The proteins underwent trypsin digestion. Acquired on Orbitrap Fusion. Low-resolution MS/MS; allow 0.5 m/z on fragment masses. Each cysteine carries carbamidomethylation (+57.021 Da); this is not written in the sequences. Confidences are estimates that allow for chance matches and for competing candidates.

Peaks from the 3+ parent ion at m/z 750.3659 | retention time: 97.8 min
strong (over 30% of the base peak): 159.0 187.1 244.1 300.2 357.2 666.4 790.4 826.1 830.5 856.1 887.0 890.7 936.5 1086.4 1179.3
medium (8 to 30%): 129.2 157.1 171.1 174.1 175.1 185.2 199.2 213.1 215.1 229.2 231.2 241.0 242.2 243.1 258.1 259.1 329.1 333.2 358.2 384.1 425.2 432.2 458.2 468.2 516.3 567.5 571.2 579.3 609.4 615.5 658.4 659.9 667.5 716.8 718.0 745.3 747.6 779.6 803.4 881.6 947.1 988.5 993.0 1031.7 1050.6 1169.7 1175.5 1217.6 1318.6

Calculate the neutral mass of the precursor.
2248.076 Da; that is (m/z − 1.00728) times 3.

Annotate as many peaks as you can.
y(1)+ = 175.1, y(3)+ = 333.2, y(4)+ = 432.2, y(5)+ = 579.3, y(6)+ = 666.4, y(7)+ = 803.4, y(9)++ = 516.3, y(11)+ = 1217.6, y(11)++ = 609.4, y(12)+ = 1318.6, y(12)++ = 659.9, y(13)++ = 716.8, y(14)++ = 790.4, y(15)++ = 826.1, y(16)++ = 890.7, y(17)++ = 947.1, b(2)+ = 187.1, b(3)+ = 244.1, b(4)+ = 357.2, b(6)++ = 300.2, y(1)-H2O+ = 157.1, y(16)-H2O++ = 881.6, b(13)-H2O++ = 658.4, a(2)+ = 159.0, b(4)+ isotope = 358.2

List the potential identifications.
DAGLIEAFNTGEDLHSFVASR (prob. 0.99)

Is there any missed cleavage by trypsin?
No site was missed.

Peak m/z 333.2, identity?
m/z 333.2: y(3)+, the last 3 residues (ASR), charge 1+.